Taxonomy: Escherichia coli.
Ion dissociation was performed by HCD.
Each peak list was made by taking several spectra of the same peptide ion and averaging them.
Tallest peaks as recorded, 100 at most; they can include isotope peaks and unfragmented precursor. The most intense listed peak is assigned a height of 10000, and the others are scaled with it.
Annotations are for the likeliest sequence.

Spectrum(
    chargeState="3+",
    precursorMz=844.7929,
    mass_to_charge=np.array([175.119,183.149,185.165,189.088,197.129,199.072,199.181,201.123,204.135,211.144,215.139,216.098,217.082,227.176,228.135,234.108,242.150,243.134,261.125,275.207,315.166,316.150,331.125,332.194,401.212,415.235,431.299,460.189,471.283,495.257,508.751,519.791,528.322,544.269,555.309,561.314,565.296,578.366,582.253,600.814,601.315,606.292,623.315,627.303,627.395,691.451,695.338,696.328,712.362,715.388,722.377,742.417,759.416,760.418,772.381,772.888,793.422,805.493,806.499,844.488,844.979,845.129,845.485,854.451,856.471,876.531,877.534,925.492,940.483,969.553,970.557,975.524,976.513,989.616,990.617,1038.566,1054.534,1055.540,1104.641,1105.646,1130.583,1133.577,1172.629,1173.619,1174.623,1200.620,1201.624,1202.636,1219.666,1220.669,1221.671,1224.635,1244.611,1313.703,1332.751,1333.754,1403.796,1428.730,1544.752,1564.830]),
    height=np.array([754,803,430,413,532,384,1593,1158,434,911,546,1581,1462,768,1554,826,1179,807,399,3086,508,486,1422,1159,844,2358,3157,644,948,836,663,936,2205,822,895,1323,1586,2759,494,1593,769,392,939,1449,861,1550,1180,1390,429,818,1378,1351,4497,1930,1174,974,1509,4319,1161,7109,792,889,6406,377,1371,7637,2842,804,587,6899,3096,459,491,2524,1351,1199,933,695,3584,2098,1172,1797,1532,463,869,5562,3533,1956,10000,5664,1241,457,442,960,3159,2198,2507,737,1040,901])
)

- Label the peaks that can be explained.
  275.207 = y2 +KK, 431.299 = y4 +GV, 578.366 = y5 +F, 691.451 = y6 +L, 805.493 = y7 +N, 876.531 = y8 +A, 989.616 = y9 +L, 1104.641 = y10 +D, 1219.666 = y11 +D, 1332.751 = y12 +L, 1403.796 = y13 +A, 1174.623 = y21++, 242.150 = b3 +IAG, 561.314 = b5 +YR, 759.416 = b7 +PT, 856.471 = b8 +P, 969.553 = b9 +L, 565.296 = b10++ +C(cam), 1200.620 = b11 +A, 600.814 = b11++, 1313.703 = b12 +L, 1428.730 = b13 +D, 772.381 = b14++ +D, 1172.629 = a11, 183.149 = internal PL-CO, 211.144 = internal PL, 228.135 = internal NL, 460.189 = internal C(cam)ALD, 601.315 = b11++ isotope, 760.418 = b7 isotope, 772.888 = b14++ isotope, 806.499 = y7 isotope, 877.534 = y8 isotope, 970.557 = b9 isotope, 990.617 = y9 isotope, 1105.646 = y10 isotope, 1173.619 = a11 isotope, 1201.624 = b11 isotope, 1202.636 = b11 2nd isotope, 1220.669 = y11 isotope, 1221.671 = y11 2nd isotope, 1333.754 = y12 isotope

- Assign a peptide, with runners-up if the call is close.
  IAGYRPTPLC(cam)ALDDLANLFGVKK
Match probability: 0.99
Alternatives: n/a

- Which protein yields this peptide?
  Diaminopropionate ammonia-lyase (ygeX, P66899), residues 39 to 61.

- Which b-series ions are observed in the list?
  b3, b5, b7, b8, b9, b10, b11, b12, b13 and b14.

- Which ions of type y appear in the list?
  y2, y4, y5, y6, y7, y8, y9, y10, y11, y12, y13 and y21.